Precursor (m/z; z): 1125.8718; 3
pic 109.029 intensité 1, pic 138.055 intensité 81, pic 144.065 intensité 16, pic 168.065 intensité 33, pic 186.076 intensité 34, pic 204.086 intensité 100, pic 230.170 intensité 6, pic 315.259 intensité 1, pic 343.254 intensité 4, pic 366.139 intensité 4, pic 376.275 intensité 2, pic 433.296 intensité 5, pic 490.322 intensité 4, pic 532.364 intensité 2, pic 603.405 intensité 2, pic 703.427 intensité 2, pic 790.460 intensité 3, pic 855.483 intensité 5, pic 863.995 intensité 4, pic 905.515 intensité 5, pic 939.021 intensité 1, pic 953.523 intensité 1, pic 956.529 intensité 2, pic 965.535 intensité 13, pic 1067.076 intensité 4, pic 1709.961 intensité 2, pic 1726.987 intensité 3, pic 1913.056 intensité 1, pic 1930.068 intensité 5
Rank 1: [+229.1629]-LFLGNYSGNVGK[+229.1629] plus an N-glycan near 1648 Da; its composition is open, taking the precursor as the M+1 isotope peak
Estimated probability: 90%
Matched peaks: 204.086 HexNAc oxonium; 138.055 HexNAc fragment oxonium; 186.076 HexNAc-H2O oxonium; 168.065 HexNAc-2H2O oxonium; 144.065 HexNAc fragment oxonium; 965.535 Y1(2+); 230.170 intact tag; 1930.068 Y1; 433.296 y2; 863.995 Y0(2+); 1067.076 Y2(2+); 343.254 b1; 490.322 b2; 366.139 HexHexNAc oxonium; 1726.987 Y0; 790.460 y6; 603.405 b3; 376.275 y1; 703.427 y5; 532.364 y3; 953.523 y7; 315.259 a1

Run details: Sample species: Mus musculus. Sample details: material: primary lung fibroblasts; tmt channels: control, hypoosmotic, hyperosmotic, low temperature, high temperature (duplicates) mixed in one run. Proteins were subjected to digestion with trypsin. The instrument in this experiment was Q Exactive; ions were fragmented by HCD.